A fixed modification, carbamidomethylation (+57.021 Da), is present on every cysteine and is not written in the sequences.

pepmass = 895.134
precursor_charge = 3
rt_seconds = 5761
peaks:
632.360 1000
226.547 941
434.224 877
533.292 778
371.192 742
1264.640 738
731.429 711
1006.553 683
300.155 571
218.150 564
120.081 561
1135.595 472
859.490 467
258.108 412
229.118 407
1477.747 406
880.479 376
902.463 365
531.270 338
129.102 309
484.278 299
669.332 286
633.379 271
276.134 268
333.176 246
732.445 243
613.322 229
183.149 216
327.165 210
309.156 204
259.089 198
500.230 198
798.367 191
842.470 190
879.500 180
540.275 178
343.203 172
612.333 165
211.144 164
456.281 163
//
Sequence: LDAALQ[+0.9840]GPLPTQGGVEEFQVVVTDAK (50%); or LDAALQGPLPTQGGVEEFQVVVTDAK isolated at M+1 (40%)
A deamidated peptide is hard to tell from a heavier isotope of the unmodified one.
From protein: Fervidolysin (fls, Q93LQ6) | Protein positions: 461-486
Fragment ions (best match): 120.081 imm(F), 129.102 y1-H2O, 183.149 internal PL-CO, 211.144 internal PL, 218.150 y2, 229.118 b2, 258.108 internal DAA, 276.134 internal FQ, 300.155 b3, 309.156 internal PTQ-H2O, 327.165 internal PTQ, 333.176 y3, 371.192 b4, 434.224 y4, 456.281 a5, 484.278 b5, 533.292 y5, 540.275 internal PTQGGV, 613.322 b6, 632.360 y6, 731.429 y7, 859.490 y8, 880.479 b9, 902.463 y17++, 1006.553 y9, 1135.595 y10, 1264.640 y11, 1477.747 y14

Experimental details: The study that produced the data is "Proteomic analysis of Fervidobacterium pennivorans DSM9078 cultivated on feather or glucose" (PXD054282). Sample origin: Fervidobacterium pennivorans DSM 9078. Sample conditions: strain: DSM 9078; genome: CP003260. Peptides were produced with trypsin as the protease. What were the spectra measured on? Orbitrap Exploris 480.